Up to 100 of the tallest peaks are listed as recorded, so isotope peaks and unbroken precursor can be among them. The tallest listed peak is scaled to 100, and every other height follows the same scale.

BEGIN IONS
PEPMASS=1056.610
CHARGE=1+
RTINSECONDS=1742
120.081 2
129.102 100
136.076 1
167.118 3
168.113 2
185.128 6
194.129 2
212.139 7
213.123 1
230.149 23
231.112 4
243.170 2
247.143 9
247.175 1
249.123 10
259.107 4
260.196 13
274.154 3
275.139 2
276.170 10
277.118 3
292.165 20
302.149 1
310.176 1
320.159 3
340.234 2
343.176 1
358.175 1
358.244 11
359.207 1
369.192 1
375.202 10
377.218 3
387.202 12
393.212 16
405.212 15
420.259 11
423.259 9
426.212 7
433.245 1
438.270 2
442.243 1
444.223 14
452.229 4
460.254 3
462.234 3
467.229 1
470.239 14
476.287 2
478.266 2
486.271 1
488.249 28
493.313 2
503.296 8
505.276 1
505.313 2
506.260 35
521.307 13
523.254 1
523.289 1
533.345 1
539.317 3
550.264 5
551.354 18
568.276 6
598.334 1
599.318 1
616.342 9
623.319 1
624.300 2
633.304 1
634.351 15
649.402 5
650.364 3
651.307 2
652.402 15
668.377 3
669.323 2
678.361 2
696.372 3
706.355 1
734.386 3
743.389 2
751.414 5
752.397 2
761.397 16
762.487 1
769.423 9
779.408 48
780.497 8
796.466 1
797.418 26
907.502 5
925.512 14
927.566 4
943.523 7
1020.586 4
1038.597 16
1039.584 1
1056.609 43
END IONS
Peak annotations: 260.196 -> y2 | 423.259 -> y3 | 551.354 -> y4 | 652.402 -> y5 | 780.497 -> y6 | 927.566 -> y7 | 277.118 -> b2 | 405.212 -> b3 | 506.260 -> b4 | 634.351 -> b5 | 797.418 -> b6 | 925.512 -> b7 | 533.345 -> y4-H2O | 762.487 -> y6-H2O | 488.249 -> b4-H2O | 616.342 -> b5-H2O | 779.408 -> b6-H2O | 907.502 -> b7-H2O | 249.123 -> a2 | 377.218 -> a3 | 478.266 -> a4 | 769.423 -> a6 | 1038.597 -> p-H2O | 1039.584 -> p-NH3 | 1056.609 -> p | 212.139 -> int. KT-H2O | 230.149 -> int. KT | 276.170 -> int. FK | 292.165 -> int. KY | 340.234 -> int. KTK-H2O | 358.244 -> int. KTK | 375.202 -> int. TKY-H2O | 393.212 -> int. TKY | 420.259 -> int. KYK | 505.313 -> int. FKTK | 521.307 -> int. KTKY | 120.081 -> Imm-F | 136.076 -> Imm-Y
Putative IDs:
* EFKTKYKL - probable
* EFKTKYKI - unlikely
The I/L forms fit the peaks equally well.
Modified residues: none | Calculated mass: 1055.6015 Da | Backbone bonds with an ion: 7 of 7 | Neutral mass: 1055.603 Da | Order not shown by the fragments: none

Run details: Organism of origin: Homo sapiens. The study asks whether proteasome-catalyzed peptide cis-splicing generates HLA class I-bound HIV-1 epitopes on infected cells. HLA-I peptides were immunoprecipitated from HIV-1-infected and uninfected human cell lines (C8166 T cells and CD4.221 single HLA allele transfectants) and sequenced de novo by LC-MS/MS to find spliced viral peptides. Conditions of this sample: strain: C8166; material: T cell line cells; treatment: uninfected; extract: HLA class I-bound peptides (W6/32 immunoprecipitation). These peptides were analyzed without prior protease digestion. The data come from Orbitrap Fusion Lumos.